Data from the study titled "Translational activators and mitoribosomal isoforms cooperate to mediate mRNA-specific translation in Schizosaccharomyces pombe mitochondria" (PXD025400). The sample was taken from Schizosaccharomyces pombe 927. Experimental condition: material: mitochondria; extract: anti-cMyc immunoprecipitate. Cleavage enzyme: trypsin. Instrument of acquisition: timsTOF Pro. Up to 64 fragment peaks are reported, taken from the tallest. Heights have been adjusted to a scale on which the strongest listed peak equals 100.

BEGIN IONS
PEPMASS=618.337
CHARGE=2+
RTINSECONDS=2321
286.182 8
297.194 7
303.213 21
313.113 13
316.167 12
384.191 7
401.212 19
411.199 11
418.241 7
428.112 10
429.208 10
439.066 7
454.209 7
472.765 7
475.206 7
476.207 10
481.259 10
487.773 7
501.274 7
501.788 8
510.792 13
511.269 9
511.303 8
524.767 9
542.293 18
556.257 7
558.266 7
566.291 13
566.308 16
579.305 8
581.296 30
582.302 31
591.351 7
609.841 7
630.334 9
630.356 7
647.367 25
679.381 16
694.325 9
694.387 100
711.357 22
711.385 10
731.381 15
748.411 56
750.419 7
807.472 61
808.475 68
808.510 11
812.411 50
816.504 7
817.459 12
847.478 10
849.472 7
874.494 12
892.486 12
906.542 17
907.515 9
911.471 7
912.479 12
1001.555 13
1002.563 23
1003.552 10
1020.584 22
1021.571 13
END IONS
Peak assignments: y2 +RK (303.213) | y3 +D (418.241) | y4 +Y (581.296) | y5 +I (694.387) | y6 +I (807.472) | y7 +V (906.542) | y8 +N (1020.584) | y8^2 (510.792) | b4 (429.208) | b5 +I (542.293) | y3-NH3 (401.212) | y8-H2O (1002.563) | y8-NH3 (1003.552) | y8-H2O^2 (501.788) | b3-NH3 (313.113) | b4-H2O (411.199)
Ranking:
  NTNVIIYDRK (firm)
Modifications: none; Formula: C54H90N16O17; Monoisotopic mass: 1234.6670 Da; Cleavages seen: 7 of 9; Protein match: Probable 3-mercaptopyruvate sulfurtransferase (tum1, Q9USJ1); Protein positions: 93-102; Protein's organism: Schizosaccharomyces pombe